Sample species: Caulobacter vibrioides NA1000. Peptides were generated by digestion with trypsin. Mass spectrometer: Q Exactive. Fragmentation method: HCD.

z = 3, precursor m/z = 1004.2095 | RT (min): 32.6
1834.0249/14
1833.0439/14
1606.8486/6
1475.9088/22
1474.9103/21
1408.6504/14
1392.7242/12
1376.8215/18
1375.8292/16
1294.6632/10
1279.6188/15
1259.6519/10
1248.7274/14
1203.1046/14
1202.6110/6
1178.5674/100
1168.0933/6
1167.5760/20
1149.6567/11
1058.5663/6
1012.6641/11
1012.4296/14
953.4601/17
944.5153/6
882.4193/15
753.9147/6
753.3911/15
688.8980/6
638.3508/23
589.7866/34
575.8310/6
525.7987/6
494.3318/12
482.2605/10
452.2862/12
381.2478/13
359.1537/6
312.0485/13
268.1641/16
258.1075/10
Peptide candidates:
1) LLPVALAAIEREVVQETPQAEDGVTYAK | near certain
Monoisotopic mass: 3009.6023 Da
Intensity explained: 72%
Backbone bonds with an ion: 13 of 27
Taxon: Caulobacter vibrioides
Peak assignments: internal-QE at 258.1075; internal-PVA at 268.1641; internal-QET at 359.1537; internal-LPVA at 381.2478; internal-PVALA at 452.2862; y4 at 482.2605; b5 at 494.3318; y11++ at 589.7866; y6 at 638.3508; y8 at 882.4193; y9 at 953.4601; y11 at 1178.5674; y22++ at 1202.6110; y22++ iso1 at 1203.1046; y12 at 1279.6188; y24++ at 1294.6632; b13 at 1375.8292; b13 iso1 at 1376.8215; y26++ at 1392.7242; y13 at 1408.6504; b14 at 1474.9103; b14 iso1 at 1475.9088; b17 at 1833.0439